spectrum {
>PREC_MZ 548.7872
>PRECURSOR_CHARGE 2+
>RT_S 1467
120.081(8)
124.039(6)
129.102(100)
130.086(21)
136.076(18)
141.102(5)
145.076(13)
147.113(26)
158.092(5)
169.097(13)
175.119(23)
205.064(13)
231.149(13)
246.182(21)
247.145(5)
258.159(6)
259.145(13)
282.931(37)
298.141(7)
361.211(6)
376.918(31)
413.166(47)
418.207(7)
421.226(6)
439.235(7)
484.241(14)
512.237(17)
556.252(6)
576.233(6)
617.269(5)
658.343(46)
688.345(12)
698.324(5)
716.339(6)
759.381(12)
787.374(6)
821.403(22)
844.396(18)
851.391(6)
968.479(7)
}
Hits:
1) KFYPAEDVK	almost certain, 99%
Modifications: none | Calculated mass: 1095.5601 Da | Mass error: -0.2 ppm | Explained intensity: 60% | Backbone bonds with an ion: 6 of 8 | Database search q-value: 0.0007 | Measured neutral mass: 1095.560 Da | Termini: one end was not made by the enzyme
Identified fragments:
129.102 y1-H2O
413.166 int PAED
658.343 y6
147.113 y1
821.403 y7
246.182 y2
130.086 y1-NH3
136.076 imm. Y
512.237 int PAEDV
259.145 b2-NH3
120.081 imm. F
298.141 int PAE
439.235 b3
968.479 y8
851.391 b7
361.211 y3
258.159 b2-H2O
421.226 b3-H2O

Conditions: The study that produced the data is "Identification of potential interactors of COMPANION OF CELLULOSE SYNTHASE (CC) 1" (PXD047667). The analysed material came from Arabidopsis thaliana. Sample details: material: seedlings; time: 10 days growth; medium: liquid half-strength Murashige and Skoog with 1% sucrose; extract: microsomal fraction, anti-GFP immunoprecipitation. The proteins were cleaved with trypsin. Acquired on Q Exactive HF with HCD.